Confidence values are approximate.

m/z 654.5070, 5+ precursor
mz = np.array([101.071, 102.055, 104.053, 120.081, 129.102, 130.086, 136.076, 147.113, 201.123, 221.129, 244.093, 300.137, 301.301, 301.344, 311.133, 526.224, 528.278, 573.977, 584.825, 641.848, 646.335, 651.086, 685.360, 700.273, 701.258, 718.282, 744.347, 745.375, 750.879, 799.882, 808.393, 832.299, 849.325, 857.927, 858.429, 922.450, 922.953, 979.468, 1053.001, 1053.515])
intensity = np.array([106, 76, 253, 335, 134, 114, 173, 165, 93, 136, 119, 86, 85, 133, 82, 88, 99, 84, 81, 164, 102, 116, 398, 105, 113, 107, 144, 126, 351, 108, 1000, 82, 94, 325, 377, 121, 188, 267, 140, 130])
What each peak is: y13++ 808.39; y11++ 685.36; y14++ iso1 858.43; y12++ 750.88; imm. F 120.08; y14++ 857.93; y16++ 979.47; imm. M 104.05; y15++ iso1 922.95; y1+ 147.11; y10++ 641.85; y17++ 1053.00; y1-H2O+ 129.10; y15++ 922.45; internal NE 244.09; y1-NH3+ 130.09; b7-NH3+ 701.26; y13-NH3++ 799.88; b7+ 718.28; imm. Q 101.07; b7-H2O+ 700.27; y8++ 528.28; b8+ 849.33; b5-H2O+ 526.22; b3-H2O+ 311.13; b8-NH3+ 832.30; y9++ 584.83; a1+ 102.06
Possible sequences:
- EAQNTCAMLTTFNEVDMSNIQEMRARHK, 90%
Molecular formula: C133H218N42O46S4
Monoisotopic mass: 3267.4893 Da
Source protein: Dihydrolipoyllysine-residue succinyltransferase component of 2-oxoglutarate dehydrogenase complex, mitochondrial (Dlst, Q9D2G2)
Residues: 241-268
Observed mass: 3267.499 Da

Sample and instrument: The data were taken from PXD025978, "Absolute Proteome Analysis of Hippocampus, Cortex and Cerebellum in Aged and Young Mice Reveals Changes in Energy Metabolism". Taxonomy: Mus musculus. The sample was digested using trypsin. Precursors were fragmented using HCD; instrument: Q Exactive HF.